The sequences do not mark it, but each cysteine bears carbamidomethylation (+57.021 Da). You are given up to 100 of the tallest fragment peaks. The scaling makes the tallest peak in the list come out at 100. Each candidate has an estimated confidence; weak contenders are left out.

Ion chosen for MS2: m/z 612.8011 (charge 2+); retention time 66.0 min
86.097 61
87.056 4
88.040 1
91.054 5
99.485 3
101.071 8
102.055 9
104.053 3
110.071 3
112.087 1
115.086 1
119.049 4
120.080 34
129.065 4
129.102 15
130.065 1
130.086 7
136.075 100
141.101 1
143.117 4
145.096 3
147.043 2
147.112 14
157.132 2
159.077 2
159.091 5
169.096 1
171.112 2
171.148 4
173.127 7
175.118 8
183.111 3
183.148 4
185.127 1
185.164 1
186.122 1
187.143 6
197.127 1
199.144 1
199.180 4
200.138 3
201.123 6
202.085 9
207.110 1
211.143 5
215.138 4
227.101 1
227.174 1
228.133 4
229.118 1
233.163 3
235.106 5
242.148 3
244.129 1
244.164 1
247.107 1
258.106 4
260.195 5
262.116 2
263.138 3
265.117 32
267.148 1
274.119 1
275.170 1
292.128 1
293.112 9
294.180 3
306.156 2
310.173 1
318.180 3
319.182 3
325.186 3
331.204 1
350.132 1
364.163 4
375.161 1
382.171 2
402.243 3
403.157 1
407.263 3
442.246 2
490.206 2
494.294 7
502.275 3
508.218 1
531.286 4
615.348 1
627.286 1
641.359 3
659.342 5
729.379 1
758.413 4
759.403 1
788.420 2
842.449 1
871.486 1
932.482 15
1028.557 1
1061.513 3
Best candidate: YEGSFFSFIK
Probability: 99%
Runners-up: -
PTMs: none | Cleavages seen: 7 of 9 | From protein: Cytochrome P450 (CYP97B1, A0A3S7L8Q3) | Residues: 207-216 | Species: Phaeodactylum tricornutum | Observed mass: 1223.588 Da | Residues whose order the peaks leave open: Y1-E2, S4-F5
Peak labels: imm. Y = 136.075, imm. L/I = 86.097, imm. F = 120.080, a2 = 265.117, y8 = 932.482, y1-H2O = 129.102, y1 = 147.112, imm. E = 102.055, b2 = 293.112, y1-NH3 = 130.086, y4 = 494.294, y2 = 260.195, int SF = 235.106, int SFF-H2O = 364.163, y3 = 407.263, y5 = 641.359, int SFF = 382.171, int GSF-H2O = 274.119, b3 = 350.132, int SF-CO = 207.110, int GSF = 292.128

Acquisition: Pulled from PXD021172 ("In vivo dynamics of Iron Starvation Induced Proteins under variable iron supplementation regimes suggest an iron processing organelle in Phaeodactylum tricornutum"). Origin (species): Phaeodactylum tricornutum. Cells grown in Mf medium, then 3 days iron-deficient ± 1 µM Ga(III)-DFCH; sonication with digitonin, acetone precipitation, trypsin digestion, ZipTip desalting; nanoLC C18 50 cm, 2 h gradient, Q Exactive Plus, HCD Top20 DDA. Experimental condition: material: cells. Proteolytic enzyme: trypsin. Acquired on Q Exactive Plus.